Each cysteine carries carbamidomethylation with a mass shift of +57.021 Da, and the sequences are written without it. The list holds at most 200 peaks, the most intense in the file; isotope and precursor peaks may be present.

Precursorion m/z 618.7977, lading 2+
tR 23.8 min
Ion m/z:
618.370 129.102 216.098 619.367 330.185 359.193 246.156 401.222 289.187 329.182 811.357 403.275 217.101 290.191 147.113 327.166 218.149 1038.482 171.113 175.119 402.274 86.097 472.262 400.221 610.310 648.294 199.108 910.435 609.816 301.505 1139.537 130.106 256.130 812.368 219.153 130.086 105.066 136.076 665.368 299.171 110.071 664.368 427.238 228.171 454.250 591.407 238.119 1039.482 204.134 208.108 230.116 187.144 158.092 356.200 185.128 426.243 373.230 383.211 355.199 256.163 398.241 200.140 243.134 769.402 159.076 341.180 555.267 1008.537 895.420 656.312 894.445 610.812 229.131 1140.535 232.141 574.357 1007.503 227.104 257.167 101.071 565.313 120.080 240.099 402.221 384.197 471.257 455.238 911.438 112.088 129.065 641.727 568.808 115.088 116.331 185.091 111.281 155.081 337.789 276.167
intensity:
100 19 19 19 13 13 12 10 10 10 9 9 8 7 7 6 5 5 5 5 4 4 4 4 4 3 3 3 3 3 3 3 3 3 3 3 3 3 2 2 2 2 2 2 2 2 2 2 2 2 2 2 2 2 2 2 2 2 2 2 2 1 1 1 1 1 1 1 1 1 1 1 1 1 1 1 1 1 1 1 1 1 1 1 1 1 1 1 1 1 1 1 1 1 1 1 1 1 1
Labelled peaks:
y1	175.12
y2	246.16
y6	648.29
y7	811.36
y8	910.44
y10	1038.48
y11	1139.54
b2	199.11
b3	256.13
b4	327.17
y1-NH3	158.09
y2-NH3	229.13
b3-H2O	238.12
a2	171.11
a4	299.17
int(TGA)	230.12
int(TGAV)	329.18
imm. R-NH3	112.09
imm. Y	136.08
y8+i	911.44
y10+i	1039.48
y11+i	1140.54
Peptide call: PTGAVYSEADAR
Reliability: 0.99
Mods: none
Theoretical neutral mass: 1235.5782 Da
Error: +2.1 ppm
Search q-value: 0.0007
Precursor neutral mass: 1235.581 Da
Termini: one end was not made by the enzyme
Residues the ladder does not order: S7-D10

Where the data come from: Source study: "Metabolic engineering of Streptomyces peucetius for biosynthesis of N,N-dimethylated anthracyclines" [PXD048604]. The material is from Streptomyces peucetius subsp. caesius. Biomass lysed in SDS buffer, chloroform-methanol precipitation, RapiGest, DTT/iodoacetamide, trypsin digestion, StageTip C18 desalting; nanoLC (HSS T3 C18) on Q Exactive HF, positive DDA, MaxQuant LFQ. Proteolytic enzyme: trypsin. The instrument in this experiment was Q Exactive HF; ions were fragmented by HCD.